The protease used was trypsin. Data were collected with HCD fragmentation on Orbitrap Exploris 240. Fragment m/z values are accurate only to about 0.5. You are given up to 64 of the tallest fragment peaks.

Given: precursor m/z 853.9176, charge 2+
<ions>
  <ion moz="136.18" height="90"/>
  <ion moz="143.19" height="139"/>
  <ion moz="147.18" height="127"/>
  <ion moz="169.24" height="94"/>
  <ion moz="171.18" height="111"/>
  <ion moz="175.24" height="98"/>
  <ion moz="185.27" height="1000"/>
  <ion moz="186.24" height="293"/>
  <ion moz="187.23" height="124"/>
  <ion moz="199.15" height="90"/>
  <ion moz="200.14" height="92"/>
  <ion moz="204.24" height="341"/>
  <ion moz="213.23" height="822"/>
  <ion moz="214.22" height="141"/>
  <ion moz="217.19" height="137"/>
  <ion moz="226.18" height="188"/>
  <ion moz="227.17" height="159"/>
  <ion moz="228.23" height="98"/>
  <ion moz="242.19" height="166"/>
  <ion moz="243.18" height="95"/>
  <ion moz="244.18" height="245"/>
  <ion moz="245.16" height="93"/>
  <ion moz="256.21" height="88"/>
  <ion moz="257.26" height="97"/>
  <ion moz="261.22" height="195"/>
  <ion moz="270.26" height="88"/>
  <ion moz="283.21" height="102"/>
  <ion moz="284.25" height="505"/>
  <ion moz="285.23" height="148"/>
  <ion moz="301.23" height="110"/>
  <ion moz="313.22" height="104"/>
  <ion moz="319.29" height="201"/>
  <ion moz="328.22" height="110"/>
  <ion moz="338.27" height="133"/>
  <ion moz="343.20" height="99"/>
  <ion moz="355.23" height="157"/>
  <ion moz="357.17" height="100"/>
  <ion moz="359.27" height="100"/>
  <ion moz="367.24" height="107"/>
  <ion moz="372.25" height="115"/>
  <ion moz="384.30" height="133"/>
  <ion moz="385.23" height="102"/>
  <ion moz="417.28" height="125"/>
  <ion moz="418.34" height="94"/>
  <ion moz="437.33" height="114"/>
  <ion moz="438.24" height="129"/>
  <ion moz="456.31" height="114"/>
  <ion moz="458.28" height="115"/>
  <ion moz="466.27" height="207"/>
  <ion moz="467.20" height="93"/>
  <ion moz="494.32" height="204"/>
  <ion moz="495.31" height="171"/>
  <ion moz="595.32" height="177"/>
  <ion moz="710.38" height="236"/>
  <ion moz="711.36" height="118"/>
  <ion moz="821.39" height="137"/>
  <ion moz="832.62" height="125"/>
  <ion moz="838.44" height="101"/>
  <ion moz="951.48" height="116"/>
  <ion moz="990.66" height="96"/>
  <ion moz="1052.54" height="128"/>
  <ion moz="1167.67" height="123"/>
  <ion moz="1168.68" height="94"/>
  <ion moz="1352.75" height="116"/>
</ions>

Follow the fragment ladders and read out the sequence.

The precursor appears at m/z 853.9176 with charge 2+; its neutral mass is 1705.821 Da.

y fragments, read from the C-terminus, starting with one water and one proton (19.018):
y1 147.18: +128.16 = K/Q
y2 204.24: +57.06 = G
y3 319.29: +115.05 = D
y4 466.27: +146.98 = F
y5 595.32: +129.05 = E
y6 710.38: +115.06 = D
y7 838.44: +128.06 = K/Q
y8 951.48: +113.04 = L/I
y9 1052.54: +101.06 = T
y10 1167.67: +115.13 = D
y12 1352.75: +185.08 = a mass that would fit A + N, or G + K/Q
Taking the last y ion from MH+ leaves 354.08 = a gap, not read here

For the b series, read from the N-terminus and start from a proton (1.007):
b2 213.23: +212.22 = a mass that would fit D + P, or L/I + V
b3 284.25: +71.02 = A
b4 355.23: +70.98 = A

Sequence with mass gaps: <gap 212.22>AA<gap 185.08>DTL(K/Q)DEFDG(K/Q). L stands for leucine or isoleucine, which have the same mass.

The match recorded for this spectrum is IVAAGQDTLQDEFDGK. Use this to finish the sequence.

IV accounts for the 212.22 gap (calc. 212.152).
GQ accounts for the 185.08 gap (calc. 185.080).
Its calculated mass is 1705.816 Da, and the precursor gives 1705.821.

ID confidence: very strong
Fragment matches: 147.18: y1, 185.27: a2, 204.24: y2, 213.23: b2, 256.21: a3, 284.25: b3, 301.23: y3-H2O, 319.29: y3, 355.23: b4, 384.30: a5, 466.27: y4, 595.32: y5, 710.38: y6, 711.36: y6 isotope, 821.39: y7-NH3, 838.44: y7, 951.48: y8, 1052.54: y9, 1167.67: y10, 1168.68: y10 isotope, 1352.75: y12